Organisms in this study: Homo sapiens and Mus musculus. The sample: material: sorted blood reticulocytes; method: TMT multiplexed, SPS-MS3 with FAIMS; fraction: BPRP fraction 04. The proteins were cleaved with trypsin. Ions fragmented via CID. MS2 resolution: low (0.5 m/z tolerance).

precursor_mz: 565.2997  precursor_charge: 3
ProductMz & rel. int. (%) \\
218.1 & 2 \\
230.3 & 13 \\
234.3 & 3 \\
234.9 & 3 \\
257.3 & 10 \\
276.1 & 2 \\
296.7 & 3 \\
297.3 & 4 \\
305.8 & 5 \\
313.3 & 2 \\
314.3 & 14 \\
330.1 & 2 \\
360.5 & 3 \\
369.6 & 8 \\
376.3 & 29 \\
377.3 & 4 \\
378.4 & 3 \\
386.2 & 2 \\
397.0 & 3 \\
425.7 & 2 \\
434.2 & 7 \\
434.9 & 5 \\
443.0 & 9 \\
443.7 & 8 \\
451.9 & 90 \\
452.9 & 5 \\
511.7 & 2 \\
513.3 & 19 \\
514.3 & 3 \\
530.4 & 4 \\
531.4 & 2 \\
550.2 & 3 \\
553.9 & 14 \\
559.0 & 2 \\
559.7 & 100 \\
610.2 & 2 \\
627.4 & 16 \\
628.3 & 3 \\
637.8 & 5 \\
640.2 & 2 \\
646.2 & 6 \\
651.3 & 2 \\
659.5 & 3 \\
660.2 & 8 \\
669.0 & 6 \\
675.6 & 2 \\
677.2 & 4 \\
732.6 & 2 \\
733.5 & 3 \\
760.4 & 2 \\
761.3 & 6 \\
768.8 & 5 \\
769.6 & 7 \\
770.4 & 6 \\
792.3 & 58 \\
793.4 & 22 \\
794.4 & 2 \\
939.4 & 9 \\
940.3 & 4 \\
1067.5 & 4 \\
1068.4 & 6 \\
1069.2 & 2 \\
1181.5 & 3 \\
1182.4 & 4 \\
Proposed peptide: (tmt)-WNFDFQNHK(tmt)
Chance of being right: 99%
Other candidates: n/a
PTMs: a TMT 6/10/11-plex tag on the N-terminus and a TMT 6/10/11-plex tag on K9
Error: -0.3 ppm
Intensity explained: 51%
Bond coverage: 6 of 8
Residues whose order the peaks leave open: W1-N2, F3-D4
Identified fragments: 257.3 [y2++]; 314.3 [y3++]; 376.3 [y1]; 377.3 [y1 isotope]; 451.9 [y5++]; 513.3 [y2]; 514.3 [y2 isotope]; 530.4 [b2]; 531.4 [b2 isotope]; 627.4 [y3]; 628.3 [y3 isotope]; 660.2 [b8++]; 792.3 [b4]; 793.4 [b4 isotope]; 939.4 [b5]; 940.3 [b5 isotope]; 1067.5 [b6]; 1181.5 [b7]